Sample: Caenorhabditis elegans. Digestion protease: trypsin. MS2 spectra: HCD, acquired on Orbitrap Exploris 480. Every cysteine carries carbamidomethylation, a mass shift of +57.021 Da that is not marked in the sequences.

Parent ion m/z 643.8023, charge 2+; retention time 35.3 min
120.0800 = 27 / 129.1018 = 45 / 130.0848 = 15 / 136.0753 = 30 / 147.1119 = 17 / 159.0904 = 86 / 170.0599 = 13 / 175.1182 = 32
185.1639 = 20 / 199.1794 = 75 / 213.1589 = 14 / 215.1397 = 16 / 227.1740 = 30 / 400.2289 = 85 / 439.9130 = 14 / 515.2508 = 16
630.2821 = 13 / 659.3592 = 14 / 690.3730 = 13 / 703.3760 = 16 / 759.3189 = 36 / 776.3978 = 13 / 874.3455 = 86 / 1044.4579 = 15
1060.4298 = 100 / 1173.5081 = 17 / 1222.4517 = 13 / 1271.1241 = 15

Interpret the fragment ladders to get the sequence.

From precursor m/z 643.8023 and charge 2+, the neutral mass comes to 1285.590 Da.

With water plus a proton (19.018) as the starting point, the y ladder from the C-terminus reads:
y1 175.1182: +156.1004 = R
y3 400.2289: +225.1107 = possibly P + Q
y4 515.2508: +115.0219 = D
y5 630.2821: +115.0313 = D
y6 759.3189: +129.0368 = E
y7 874.3455: +115.0266 = D
y8 1060.4298: +186.0843 = W
y9 1173.5081: +113.0783 = L/I
Whole peptide (MH+) minus the last y ion: 113.09 = L/I

That gives LLWDEDD[225.1107 Da]R; these steps do not settle the rest. L is written for L/I.

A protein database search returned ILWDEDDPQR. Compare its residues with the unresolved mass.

225.1107: PQ, 225.111 by calculation
Its calculated mass is 1285.594 Da, and the precursor gives 1285.590.

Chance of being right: 99%
Fragment ions:
ion	m/z
immonium W	159.0904
y1	175.1182
a2	199.1794
b2	227.1740
y3	400.2289
y4	515.2508
y5	630.2821
y6	759.3189
y7	874.3455
y8	1060.4298
y9	1173.5081